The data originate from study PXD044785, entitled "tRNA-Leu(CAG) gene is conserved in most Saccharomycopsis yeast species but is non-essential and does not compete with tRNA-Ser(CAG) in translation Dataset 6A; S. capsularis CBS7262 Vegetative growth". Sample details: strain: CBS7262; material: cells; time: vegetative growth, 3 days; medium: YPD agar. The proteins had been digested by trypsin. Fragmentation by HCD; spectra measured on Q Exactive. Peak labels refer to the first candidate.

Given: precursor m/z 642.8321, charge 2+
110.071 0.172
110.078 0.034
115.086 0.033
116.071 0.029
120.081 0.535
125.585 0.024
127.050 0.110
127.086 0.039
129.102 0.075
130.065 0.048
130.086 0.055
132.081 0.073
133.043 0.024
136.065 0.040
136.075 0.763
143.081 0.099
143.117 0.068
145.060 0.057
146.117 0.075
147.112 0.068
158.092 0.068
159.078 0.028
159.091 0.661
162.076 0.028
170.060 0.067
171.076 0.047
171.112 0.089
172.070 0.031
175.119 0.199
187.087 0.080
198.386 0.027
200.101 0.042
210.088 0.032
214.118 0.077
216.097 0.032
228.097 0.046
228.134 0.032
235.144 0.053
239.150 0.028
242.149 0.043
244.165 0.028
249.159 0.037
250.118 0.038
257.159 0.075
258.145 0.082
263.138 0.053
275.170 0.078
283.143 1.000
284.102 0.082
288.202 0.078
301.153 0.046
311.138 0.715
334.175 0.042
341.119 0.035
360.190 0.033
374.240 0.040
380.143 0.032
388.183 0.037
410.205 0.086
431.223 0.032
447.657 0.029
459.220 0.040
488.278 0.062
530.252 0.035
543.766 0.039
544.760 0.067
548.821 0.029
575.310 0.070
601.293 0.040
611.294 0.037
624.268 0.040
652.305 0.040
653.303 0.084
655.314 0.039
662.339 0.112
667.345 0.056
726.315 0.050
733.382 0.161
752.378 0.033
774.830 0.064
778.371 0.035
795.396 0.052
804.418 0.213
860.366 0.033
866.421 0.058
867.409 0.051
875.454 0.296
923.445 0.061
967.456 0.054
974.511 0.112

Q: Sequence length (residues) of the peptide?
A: Peptide length = 12 residues.

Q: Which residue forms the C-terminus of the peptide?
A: It is lysine (K).

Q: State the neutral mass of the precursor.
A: A neutral mass of 1283.650 Da follows from (m/z − 1.00728) × 2.

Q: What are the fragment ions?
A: y1+ +K at 147.112; y2+ +Q at 275.170; y3+ +V at 374.240; y4+ +N at 488.278; y5+ +S at 575.310; y6+ +S at 662.339; y7+ +A at 733.382; y8+ +A at 804.418; y9+ +A at 875.454; y10+ +V at 974.511; b2+ +FY at 311.138; b3+ +V at 410.205; y1-H2O+ at 129.102; y1-NH3+ at 130.086; y2-H2O+ at 257.159; y2-NH3+ at 258.145; a2+ at 283.143; int. AA-CO at 115.086; int. AA at 143.081; int. VA-CO at 143.117; int. AS at 159.078; int. VA at 171.112; int. NV at 214.118; int. VQ at 228.134; int. YV-CO at 235.144; int. VAA at 242.149; int. YV at 263.138; int. YVA at 334.175; int. SSNV at 388.183; immonium F at 120.081; immonium Y at 136.075

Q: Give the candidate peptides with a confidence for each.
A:
* FYVAAASSNVQK - 0.99

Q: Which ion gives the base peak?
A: That's a2+ at m/z 283.143, in other words the first 2 residues (FY), charge 1+, minus CO.

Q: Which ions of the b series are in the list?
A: b2 and b3.